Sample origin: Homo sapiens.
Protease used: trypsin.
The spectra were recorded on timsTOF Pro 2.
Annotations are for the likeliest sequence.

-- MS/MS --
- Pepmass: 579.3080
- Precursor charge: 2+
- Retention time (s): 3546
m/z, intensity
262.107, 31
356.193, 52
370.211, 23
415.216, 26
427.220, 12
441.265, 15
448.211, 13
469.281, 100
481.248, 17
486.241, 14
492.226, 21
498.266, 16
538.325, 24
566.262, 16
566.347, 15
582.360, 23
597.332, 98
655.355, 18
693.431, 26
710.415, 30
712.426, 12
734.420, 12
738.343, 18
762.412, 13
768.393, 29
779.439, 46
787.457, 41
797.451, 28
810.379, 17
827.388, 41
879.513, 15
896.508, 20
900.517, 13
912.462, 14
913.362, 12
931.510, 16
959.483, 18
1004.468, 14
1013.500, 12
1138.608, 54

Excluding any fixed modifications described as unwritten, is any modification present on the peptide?
No modifications to list.

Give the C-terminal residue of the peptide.
That is glutamine (Q).

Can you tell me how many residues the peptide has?
Residues: 10.

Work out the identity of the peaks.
[(262.107, "y2 +DQ"), (448.211, "y4 +SV"), (356.193, "b3 +VQQ"), (469.281, "b4 +L"), (597.332, "b5 +Q"), (710.415, "b6 +I"), (797.451, "b7 +S"), (896.508, "b8 +V"), (912.462, "y8-H2O"), (779.439, "b7-H2O"), (370.211, "int QQL"), (415.216, "int ISVD"), (498.266, "int QQLQ")]

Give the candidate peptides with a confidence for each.
VQQLQISVDQ
Estimated confidence: almost certain, 98%

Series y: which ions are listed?
y2 and y4.

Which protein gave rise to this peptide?
Keratin, type II cytoskeletal 4 (KRT4, P19013), residues 334 to 343.

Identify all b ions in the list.
b3, b4, b5, b6, b7 and b8.